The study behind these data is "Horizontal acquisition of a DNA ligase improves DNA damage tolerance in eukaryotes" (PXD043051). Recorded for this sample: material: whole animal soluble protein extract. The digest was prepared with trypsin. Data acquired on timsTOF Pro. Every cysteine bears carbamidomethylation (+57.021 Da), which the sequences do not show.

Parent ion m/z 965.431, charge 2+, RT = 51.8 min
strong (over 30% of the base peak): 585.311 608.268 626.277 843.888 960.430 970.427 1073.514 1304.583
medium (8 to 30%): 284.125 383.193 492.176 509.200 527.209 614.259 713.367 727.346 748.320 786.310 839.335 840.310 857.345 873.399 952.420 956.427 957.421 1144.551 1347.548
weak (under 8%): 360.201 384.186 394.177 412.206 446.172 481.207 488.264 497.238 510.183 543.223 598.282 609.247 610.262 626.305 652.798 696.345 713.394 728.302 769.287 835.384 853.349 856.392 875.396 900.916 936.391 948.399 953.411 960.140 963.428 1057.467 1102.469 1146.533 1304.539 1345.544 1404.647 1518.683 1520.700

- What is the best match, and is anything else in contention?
  ENPADVCAISCQPQGQR, 0.99

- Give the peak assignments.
  y3 360.201
y4 488.264
y5 585.311
y6 713.367
y7 873.399
y8 960.430
y9 1073.514
y10 1144.551
y11 1304.583
y11^2 652.798
y13 1518.683
y15^2 843.888
y16^2 900.916
b5 527.209
b6 626.277
b7 786.310
b8 857.345
b9 970.427
b10 1057.467
b12 1345.544
y6-NH3 696.345
y15-NH3^2 835.384
b4-H2O 394.177
b5-H2O 509.200
b5-NH3 510.183
b6-H2O 608.268
b6-NH3 609.247
b7-NH3 769.287
b8-H2O 839.335
b8-NH3 840.310
b9-H2O 952.420
b9-NH3 953.411
a6 598.282
prec-H2O^2 956.427
internal PAD 284.125
internal PADV 383.193
internal ADVC 446.172
internal PADVC 543.223
internal PADVCA 614.259

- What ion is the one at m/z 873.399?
  At m/z 873.399: y7, corresponding to the last 7 residues (CQPQGQR), charge 1+.

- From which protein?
  Small ribosomal subunit protein uS2 (XAT740_LOCUS22214, A0A814UGS8, Adineta ricciae), residues 419 to 435 (shared; other genes: 13).

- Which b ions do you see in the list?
  b5, b6, b7, b8, b9, b10 and b12.